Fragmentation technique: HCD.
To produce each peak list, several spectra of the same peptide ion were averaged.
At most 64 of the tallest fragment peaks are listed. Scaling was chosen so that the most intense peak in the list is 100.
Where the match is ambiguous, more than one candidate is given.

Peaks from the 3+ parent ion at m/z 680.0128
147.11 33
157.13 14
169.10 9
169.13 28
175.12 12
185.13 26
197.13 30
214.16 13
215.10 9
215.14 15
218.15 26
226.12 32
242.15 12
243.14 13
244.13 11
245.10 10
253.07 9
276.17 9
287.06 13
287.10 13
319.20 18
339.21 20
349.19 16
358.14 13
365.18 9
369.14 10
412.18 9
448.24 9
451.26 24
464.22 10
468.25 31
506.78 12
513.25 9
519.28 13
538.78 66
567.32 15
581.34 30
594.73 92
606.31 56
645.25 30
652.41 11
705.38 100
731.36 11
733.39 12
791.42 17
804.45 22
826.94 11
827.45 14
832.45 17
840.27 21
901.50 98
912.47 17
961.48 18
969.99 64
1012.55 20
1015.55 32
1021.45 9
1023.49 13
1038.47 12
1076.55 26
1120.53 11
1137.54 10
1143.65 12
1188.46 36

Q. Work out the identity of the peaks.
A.
- 147.11: y1
- 169.13: internal PV-CO
- 197.13: internal PV
- 215.10: b2
- 218.15: y2
- 244.13: a3
- 276.17: internal FK
- 287.10: internal N[+0.9840]GN
- 319.20: y3
- 358.14: internal N[+0.9840]GNA
- 369.14: b4-NH3
- 448.24: y4
- 451.26: y9^2+
- 519.28: y5
- 606.31: y6
- 705.38: y7
- 791.42: y15^2+
- 804.45: y8
- 826.94: y16^2+
- 827.45: y16^2+ isotope
- 901.50: y9
- 912.47: y18^2+
- 961.48: y19-NH3^2+
- 969.99: y19^2+
- 1015.55: y10
- 1023.49: b10
- 1137.54: b11
- 1143.65: y11

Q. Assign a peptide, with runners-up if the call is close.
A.
1) VN[+0.9840]GNAGSFFKNPVVSAETAK (firm)